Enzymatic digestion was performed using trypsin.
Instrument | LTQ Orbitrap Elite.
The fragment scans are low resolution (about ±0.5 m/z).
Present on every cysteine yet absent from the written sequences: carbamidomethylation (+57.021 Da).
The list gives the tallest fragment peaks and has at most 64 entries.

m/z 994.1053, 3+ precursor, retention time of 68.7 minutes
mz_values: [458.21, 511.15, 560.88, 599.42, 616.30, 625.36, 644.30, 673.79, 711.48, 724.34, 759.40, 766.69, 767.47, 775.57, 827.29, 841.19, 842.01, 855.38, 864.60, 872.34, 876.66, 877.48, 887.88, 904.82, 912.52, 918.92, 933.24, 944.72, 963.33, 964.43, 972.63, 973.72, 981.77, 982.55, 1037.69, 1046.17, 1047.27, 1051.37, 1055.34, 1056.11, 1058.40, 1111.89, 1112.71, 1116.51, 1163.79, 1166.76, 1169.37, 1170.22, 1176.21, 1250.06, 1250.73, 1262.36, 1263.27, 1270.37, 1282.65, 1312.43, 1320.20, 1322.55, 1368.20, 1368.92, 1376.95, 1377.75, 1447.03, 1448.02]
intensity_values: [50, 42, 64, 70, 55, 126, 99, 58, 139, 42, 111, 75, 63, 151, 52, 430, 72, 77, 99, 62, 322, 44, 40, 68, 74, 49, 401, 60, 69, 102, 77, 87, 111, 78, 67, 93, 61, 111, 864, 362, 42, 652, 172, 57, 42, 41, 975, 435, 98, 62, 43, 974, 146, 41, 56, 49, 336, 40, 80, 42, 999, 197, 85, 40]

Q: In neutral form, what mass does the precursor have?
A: Neutral mass = 3 × (m/z − 1.00728) = 2979.294 Da.

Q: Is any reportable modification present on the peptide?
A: No, none to report.

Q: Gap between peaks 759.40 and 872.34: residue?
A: The gap is 112.94, which matches leucine or isoleucine (L/I), residue mass 113.08.

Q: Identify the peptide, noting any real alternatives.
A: VENDWDIEDLAMQGDESAMEEIRER 0.99

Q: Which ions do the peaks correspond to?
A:
458.21	b4
625.36	y10^2+
644.30	b5
711.48	y12^2+
759.40	b6
775.57	y13^2+
841.19	y14^2+
855.38	b7-NH3
872.34	b7
876.66	y15^2+
933.24	y16^2+
981.77	y17-H2O^2+ or y17-NH3^2+
1046.17	y18-H2O^2+
1055.34	y18^2+
1111.89	y19^2+
1116.51	b9
1169.37	y20^2+
1262.36	y21^2+
1282.65	b11-H2O
1376.95	y23^2+

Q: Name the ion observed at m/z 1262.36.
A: You are looking at y21^2+ at m/z 1262.36, which corresponds to the last 21 residues (WDIEDLAMQGDESAMEEIRER), charge 2+.